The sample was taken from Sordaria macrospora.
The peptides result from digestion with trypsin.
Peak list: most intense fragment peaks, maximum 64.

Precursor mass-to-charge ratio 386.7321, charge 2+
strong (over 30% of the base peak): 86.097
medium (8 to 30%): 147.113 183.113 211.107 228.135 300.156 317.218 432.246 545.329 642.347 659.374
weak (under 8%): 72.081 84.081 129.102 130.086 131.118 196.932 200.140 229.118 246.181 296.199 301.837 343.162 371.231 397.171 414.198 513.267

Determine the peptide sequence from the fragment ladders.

For the precursor at m/z 386.7321 in charge state 2+, the neutral mass is 771.450 Da.

Series: y; read from: C-terminus; start: water plus a proton (19.018):
y1 147.113: +128.095 = K
y2 246.181: +99.068 = V
y3 317.218: +71.037 = A
y4 432.246: +115.028 = D
y5 545.329: +113.083 = L/I
y6 659.374: +114.045 = N
Taking the last y ion from MH+ leaves 113.08 = L/I

The matching sequence is LNLDAVK, which has a calculated mass of 771.449 Da. The masses do not tell L from I, so that choice is not read from the ladders.

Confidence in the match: 99%
Assignments:
m/z 72.081: imm V
m/z 84.081: imm K-NH3
m/z 86.097: imm L/I
m/z 129.102: y1-H2O
m/z 130.086: y1-NH3
m/z 147.113: y1
m/z 200.140: a2
m/z 211.107: b2-NH3
m/z 228.135: b2
m/z 229.118: int LD
m/z 246.181: y2
m/z 300.156: int LDA
m/z 317.218: y3
m/z 343.162: int NLD
m/z 414.198: int NLDA
m/z 432.246: y4
m/z 545.329: y5
m/z 642.347: y6-NH3
m/z 659.374: y6